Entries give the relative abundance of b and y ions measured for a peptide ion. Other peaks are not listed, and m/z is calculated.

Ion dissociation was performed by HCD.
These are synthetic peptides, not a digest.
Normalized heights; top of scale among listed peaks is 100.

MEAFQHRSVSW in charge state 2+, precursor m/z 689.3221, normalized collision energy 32
205.097 -> 30.00 = y1
261.090 -> 93.99 = b2
292.129 -> 46.00 = y2
332.127 -> 77.98 = b3
450.228 -> 3.00 = y7²⁺
450.711 -> 10.00 = b7²⁺
478.230 -> 6.00 = y4
479.196 -> 6.00 = b4
494.227 -> 37.01 = b8²⁺
523.762 -> 16.00 = y8²⁺
543.761 -> 26.00 = b9²⁺
559.281 -> 48.00 = y9²⁺
587.277 -> 26.00 = b10²⁺
607.254 -> 4.00 = b5
623.802 -> 23.00 = y10²⁺
634.331 -> 46.00 = y5
744.313 -> 7.00 = b6
771.390 -> 100.00 = y6
899.448 -> 77.00 = y7
987.447 -> 7.00 = b8
1046.517 -> 60.99 = y8
1086.515 -> 15.00 = b9
1117.554 -> 77.00 = y9
1173.547 -> 4.00 = b10
1246.596 -> 17.00 = y10

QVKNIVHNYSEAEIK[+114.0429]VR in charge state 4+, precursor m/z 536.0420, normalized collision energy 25
175.119 -> 13.00 = y1
258.666 -> 7.00 = y3²⁺
274.187 -> 49.00 = y2
315.208 -> 35.01 = y4²⁺
379.730 -> 7.00 = y5²⁺
410.245 -> 6.00 = b7²⁺
415.248 -> 9.00 = y6²⁺
516.325 -> 100.00 = y3
548.799 -> 7.00 = b9²⁺
592.315 -> 13.00 = b10²⁺
623.327 -> 15.00 = b15³⁺
629.409 -> 68.99 = y4
656.836 -> 50.00 = b11²⁺
692.354 -> 54.00 = b12²⁺
730.368 -> 13.00 = y11²⁺
756.876 -> 74.02 = b13²⁺
758.452 -> 24.00 = y5
813.418 -> 15.00 = b14²⁺

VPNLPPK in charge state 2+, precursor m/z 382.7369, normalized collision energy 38
147.113 -> 12.00 = y1
197.128 -> 2.00 = b2
244.166 -> 37.01 = y2
311.171 -> 3.00 = b3
333.203 -> 10.00 = y6²⁺
341.218 -> 100.00 = y3
424.255 -> 2.00 = b4
454.302 -> 8.00 = y4
568.345 -> 8.00 = y5
665.398 -> 6.00 = y6

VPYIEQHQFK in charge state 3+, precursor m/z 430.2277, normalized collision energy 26
147.113 -> 4.48 = y1
197.128 -> 4.48 = b2
280.153 -> 1.49 = y4²⁺
294.181 -> 5.97 = y2
344.182 -> 1.49 = y5²⁺
408.704 -> 4.48 = y6²⁺
422.240 -> 5.97 = y3
465.246 -> 20.90 = y7²⁺
546.777 -> 46.28 = y8²⁺
559.299 -> 8.96 = y4
595.304 -> 100.00 = y9²⁺
687.357 -> 7.46 = y5
816.400 -> 23.89 = y6
929.484 -> 19.41 = y7
1092.547 -> 7.46 = y8

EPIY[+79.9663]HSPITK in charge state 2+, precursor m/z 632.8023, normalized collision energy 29
147.113 -> 85.99 = y1
248.160 -> 100.00 = y2
458.297 -> 37.99 = y4
463.213 -> 8.00 = y7²⁺
519.755 -> 28.00 = y8²⁺
545.329 -> 24.00 = y5
568.281 -> 77.98 = y9²⁺
682.388 -> 42.99 = y6
720.275 -> 8.00 = b5
925.418 -> 30.00 = y7
1017.444 -> 9.00 = b8
1038.502 -> 11.00 = y8

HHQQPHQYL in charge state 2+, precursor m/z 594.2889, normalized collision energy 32
132.102 -> 11.00 = y1
275.125 -> 64.01 = b2
383.181 -> 37.99 = b6²⁺
403.184 -> 15.00 = b3
447.210 -> 100.00 = b7²⁺
525.759 -> 22.00 = y8²⁺
528.742 -> 38.99 = b8²⁺
531.242 -> 42.99 = b4
628.295 -> 24.00 = b5
657.336 -> 30.00 = y5
765.354 -> 32.01 = b6

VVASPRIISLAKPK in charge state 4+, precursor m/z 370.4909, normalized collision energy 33
147.113 -> 11.00 = y1
199.144 -> 10.00 = b2
244.166 -> 100.00 = y2
270.181 -> 3.00 = b3
278.694 -> 1.00 = y5²⁺
322.211 -> 1.00 = y6²⁺
372.261 -> 9.00 = y3
374.917 -> 2.00 = y10³⁺
443.298 -> 15.00 = y4
513.345 -> 1.00 = y9²⁺
556.382 -> 6.00 = y5
561.872 -> 32.01 = y10²⁺
605.388 -> 22.00 = y11²⁺
640.906 -> 20.00 = y12²⁺
643.414 -> 13.00 = y6
756.498 -> 1.00 = y7
869.582 -> 1.00 = y8

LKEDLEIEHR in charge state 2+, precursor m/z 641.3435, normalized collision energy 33
175.119 -> 17.00 = y1
242.186 -> 23.00 = b2
312.178 -> 32.01 = y2
371.229 -> 15.00 = b3
398.719 -> 1.00 = y6²⁺
441.220 -> 14.00 = y3
486.256 -> 10.00 = b4
520.754 -> 5.00 = y8²⁺
554.305 -> 23.00 = y4
584.801 -> 50.98 = y9²⁺
599.340 -> 3.00 = b5
683.347 -> 27.00 = y5
728.383 -> 4.00 = b6
796.431 -> 32.01 = y6
841.467 -> 2.00 = b7
911.458 -> 40.99 = y7
970.509 -> 2.00 = b8
1040.501 -> 100.00 = y8
1107.568 -> 2.00 = b9
1168.596 -> 4.00 = y9

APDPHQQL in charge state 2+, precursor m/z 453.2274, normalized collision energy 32
132.102 -> 9.00 = y1
169.097 -> 18.01 = b2
260.160 -> 6.00 = y2
284.124 -> 16.00 = b3
323.651 -> 4.00 = b6²⁺
387.680 -> 5.00 = b7²⁺
388.219 -> 11.00 = y3
417.709 -> 72.02 = y7²⁺
518.236 -> 6.00 = b5
525.278 -> 28.00 = y4
622.331 -> 100.00 = y5
646.294 -> 7.00 = b6
737.358 -> 15.00 = y6
774.353 -> 3.00 = b7
834.410 -> 8.00 = y7

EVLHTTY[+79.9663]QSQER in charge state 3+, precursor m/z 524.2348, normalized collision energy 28
175.119 -> 14.00 = y1
229.118 -> 2.00 = b2
240.134 -> 2.00 = b4²⁺
260.130 -> 5.00 = y4²⁺
304.162 -> 18.01 = y2
324.159 -> 2.00 = y5²⁺
432.220 -> 27.00 = y3
519.252 -> 100.00 = y4
615.251 -> 9.00 = y9²⁺
647.311 -> 42.99 = y5
671.793 -> 18.99 = y10²⁺
890.340 -> 5.00 = y6
924.386 -> 5.00 = b7
991.388 -> 2.00 = y7
1092.436 -> 8.00 = y8

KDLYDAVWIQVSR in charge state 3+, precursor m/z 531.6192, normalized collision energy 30
175.119 -> 9.00 = y1
244.129 -> 4.00 = b2
262.151 -> 12.00 = y2
301.685 -> 5.00 = y5²⁺
357.213 -> 3.00 = b3
361.219 -> 30.00 = y3
394.724 -> 7.00 = y6²⁺
489.278 -> 100.00 = y4
496.248 -> 3.00 = b8²⁺
520.277 -> 5.00 = b4
602.362 -> 70.02 = y5
635.304 -> 15.00 = b5
706.341 -> 40.99 = b6
788.441 -> 58.01 = y6
805.409 -> 58.98 = b7
887.510 -> 2.00 = y7
991.488 -> 26.00 = b8
1104.572 -> 3.00 = b9

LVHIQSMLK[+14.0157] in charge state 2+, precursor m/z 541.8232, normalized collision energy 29
161.128 -> 4.00 = y1
213.160 -> 4.00 = b2
274.213 -> 1.00 = y2
350.219 -> 17.00 = b3
435.747 -> 100.00 = y7²⁺
463.303 -> 2.00 = b4
485.281 -> 11.00 = y8²⁺
492.285 -> 4.00 = y4
620.344 -> 16.00 = y5
733.428 -> 27.00 = y6
809.434 -> 1.00 = b7
870.487 -> 20.00 = y7
922.518 -> 1.00 = b8
969.555 -> 1.00 = y8

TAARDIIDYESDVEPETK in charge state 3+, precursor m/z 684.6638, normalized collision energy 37
147.113 -> 10.00 = y1
173.092 -> 11.00 = b2
248.160 -> 28.00 = y2
314.674 -> 2.00 = b6²⁺
377.203 -> 5.00 = y3
400.230 -> 2.00 = b4
428.730 -> 4.00 = b8²⁺
474.256 -> 79.98 = y4
510.261 -> 1.00 = b9²⁺
515.257 -> 20.00 = b5
603.298 -> 13.00 = y5
628.341 -> 27.00 = b6
702.367 -> 13.00 = y6
741.425 -> 18.01 = b7
817.394 -> 11.00 = y7
856.452 -> 100.00 = b8
904.426 -> 26.00 = y8
1019.516 -> 18.01 = b9
1033.468 -> 5.00 = y9
1148.558 -> 5.00 = b10
1350.617 -> 2.00 = b12

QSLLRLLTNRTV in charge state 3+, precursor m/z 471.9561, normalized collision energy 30
118.086 -> 6.00 = y1
216.098 -> 4.00 = b2
219.134 -> 3.00 = y2
295.666 -> 5.00 = y5²⁺
352.208 -> 2.00 = y6²⁺
375.235 -> 4.00 = y3
486.801 -> 43.99 = y8²⁺
489.278 -> 29.00 = y4
543.343 -> 62.01 = y9²⁺
590.326 -> 100.00 = y5
598.367 -> 2.00 = b5
599.885 -> 62.01 = y10²⁺
643.401 -> 62.99 = y11²⁺
648.891 -> 2.00 = b11²⁺
703.410 -> 15.00 = y6
816.494 -> 7.00 = y7